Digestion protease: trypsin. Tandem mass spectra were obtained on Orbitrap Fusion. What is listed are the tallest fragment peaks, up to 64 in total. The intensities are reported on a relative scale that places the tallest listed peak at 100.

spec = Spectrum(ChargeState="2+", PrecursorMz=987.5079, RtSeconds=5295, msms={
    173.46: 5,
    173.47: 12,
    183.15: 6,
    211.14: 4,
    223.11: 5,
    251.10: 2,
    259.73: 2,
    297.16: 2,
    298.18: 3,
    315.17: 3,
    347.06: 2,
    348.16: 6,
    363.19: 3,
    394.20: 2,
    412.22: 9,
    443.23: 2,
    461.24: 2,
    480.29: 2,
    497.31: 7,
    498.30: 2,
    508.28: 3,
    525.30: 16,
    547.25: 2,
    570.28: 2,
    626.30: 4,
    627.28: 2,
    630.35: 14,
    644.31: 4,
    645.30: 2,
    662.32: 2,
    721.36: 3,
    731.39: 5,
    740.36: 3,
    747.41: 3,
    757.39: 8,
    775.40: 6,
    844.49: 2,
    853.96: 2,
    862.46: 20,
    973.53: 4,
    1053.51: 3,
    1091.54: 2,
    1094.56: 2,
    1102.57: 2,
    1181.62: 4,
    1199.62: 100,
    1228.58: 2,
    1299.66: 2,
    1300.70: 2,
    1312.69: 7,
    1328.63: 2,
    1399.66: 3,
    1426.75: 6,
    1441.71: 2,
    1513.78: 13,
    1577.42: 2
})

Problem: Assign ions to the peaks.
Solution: 1199.62 = y11, 862.46 = y16++, 525.30 = int(PISNI), 630.35 = y6, 1513.78 = y14, 412.22 = int(PISN), 757.39 = y14++, 1312.69 = y12, 775.40 = b7, 183.15 = int(PI-CO), 1426.75 = y13, 348.16 = b3, 731.39 = y7, 223.11 = a2, 1181.62 = y11-H2O, 211.14 = int(PI), 973.53 = y9, 644.31 = b6-H2O, 298.18 = int(PIS), 747.41 = a7, 315.17 = int(ISN), 363.19 = y3, 645.30 = b6-NH3, 1441.71 = b13, 853.96 = y16-NH3++, 662.32 = b6, 844.49 = y8, 1102.57 = y10, 570.28 = int(PEELT), 443.23 = b4-H2O, 461.24 = b4, 297.16 = int(ISN-H2O), 251.10 = b2

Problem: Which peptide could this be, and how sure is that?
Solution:
1. SYPISNIPEELTPVATDK (prob. 0.99)

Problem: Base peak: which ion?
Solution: You are looking at y11 at m/z 1199.62, which corresponds to the last 11 residues (PEELTPVATDK), charge 1+.

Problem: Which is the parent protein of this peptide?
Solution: Carboxylic ester hydrolase (A0A8D1KNQ8), residues 288 to 305; the same sequence is also encoded elsewhere (other genes: 2).